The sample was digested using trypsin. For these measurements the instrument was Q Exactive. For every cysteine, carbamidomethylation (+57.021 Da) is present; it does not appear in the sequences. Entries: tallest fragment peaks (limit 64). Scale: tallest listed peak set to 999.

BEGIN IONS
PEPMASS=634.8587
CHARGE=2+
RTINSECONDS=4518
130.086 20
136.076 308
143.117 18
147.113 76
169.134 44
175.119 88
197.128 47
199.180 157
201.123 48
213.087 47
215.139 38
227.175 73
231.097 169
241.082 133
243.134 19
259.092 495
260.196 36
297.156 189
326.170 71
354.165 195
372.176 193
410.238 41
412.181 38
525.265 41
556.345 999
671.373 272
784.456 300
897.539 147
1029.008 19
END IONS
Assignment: EELLIDPAQLK
Estimated confidence: secure, 99%
Alternative assignments: none in contention
Mods: none
Chemical formula: C57H97N13O19
Mass error: +0.4 ppm
Cleavages seen: 7 of 10
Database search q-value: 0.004
Measured neutral mass: 1267.703 Da
Order not shown by the fragments: P7-Q9
Peak assignments:
mz,ion
556.345,y5+
259.092,b2+
784.456,y7+
671.373,y6+
354.165,b3-H2O+
372.176,b3+
297.156,internal PAQ
231.097,a2+
199.180,internal LL-CO
897.539,y8+
241.082,b2-H2O+
147.113,y1+
227.175,internal LL
326.170,internal IDP
213.087,internal DP
410.238,internal PAQL
215.139,internal EL-CO
412.181,internal DPAQ
260.196,y2+
130.086,y1-NH3+
243.134,internal EL